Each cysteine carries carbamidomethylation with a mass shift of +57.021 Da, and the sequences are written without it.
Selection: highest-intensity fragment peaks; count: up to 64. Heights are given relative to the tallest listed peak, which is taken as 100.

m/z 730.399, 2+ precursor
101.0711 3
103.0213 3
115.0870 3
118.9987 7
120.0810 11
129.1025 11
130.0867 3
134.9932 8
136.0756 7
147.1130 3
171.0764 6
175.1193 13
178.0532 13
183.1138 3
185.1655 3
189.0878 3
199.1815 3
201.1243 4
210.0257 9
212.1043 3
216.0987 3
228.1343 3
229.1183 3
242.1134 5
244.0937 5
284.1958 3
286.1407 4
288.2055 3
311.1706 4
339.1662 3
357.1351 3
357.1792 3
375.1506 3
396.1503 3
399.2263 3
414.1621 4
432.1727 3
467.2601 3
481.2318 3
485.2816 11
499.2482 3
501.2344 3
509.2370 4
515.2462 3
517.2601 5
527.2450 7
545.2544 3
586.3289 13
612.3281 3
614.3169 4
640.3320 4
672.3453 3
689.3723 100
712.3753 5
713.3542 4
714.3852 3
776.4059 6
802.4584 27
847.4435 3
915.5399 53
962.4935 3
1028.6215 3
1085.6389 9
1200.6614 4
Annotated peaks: 175.1193 -> y1+, 689.3723 -> y7+, 802.4584 -> y8+, 915.5399 -> y9+, 1028.6215 -> y10+, 1085.6389 -> y11+, 1200.6614 -> y12+, 189.0878 -> b2+, 375.1506 -> b4+, 432.1727 -> b5+, 545.2544 -> b6+, 672.3453 -> y7-NH3+, 171.0764 -> b2-H2O+, 242.1134 -> b3-H2O+, 357.1351 -> b4-H2O+, 414.1621 -> b5-H2O+, 527.2450 -> b6-H2O+, 640.3320 -> b7-H2O+, 517.2601 -> a6+, 212.1043 -> internal PGG, 244.0937 -> internal ADG, 284.1958 -> internal GIL, 286.1407 -> internal DGI, 357.1792 -> internal ADGI, 399.2263 -> internal DGIL, 120.0810 -> imm(F)
Call: STADGILIPGGFGVR (confidence 0.99)
Molecular formula: C65H106N18O20 | Calculated mass: 1458.7831 Da | Intensity explained: 62% | Termini: one end was not made by the enzyme | Order not fixed by the main ion series: S1-T2, P9-V14

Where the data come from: Species listed for the study: Chlamydomonas reinhardtii and Saccharomyces cerevisiae. Experimental condition: material: cell lysate; medium: full medium with 2% glucose; extract: GFP-Trap co-immunoprecipitation, on-bead tryptic digest. Peptides were generated by digestion with trypsin. Spectrometer: Q Exactive HF. The peak lists were processed by MaxQuant, which moves fragments of known charge to their 1+ m/z.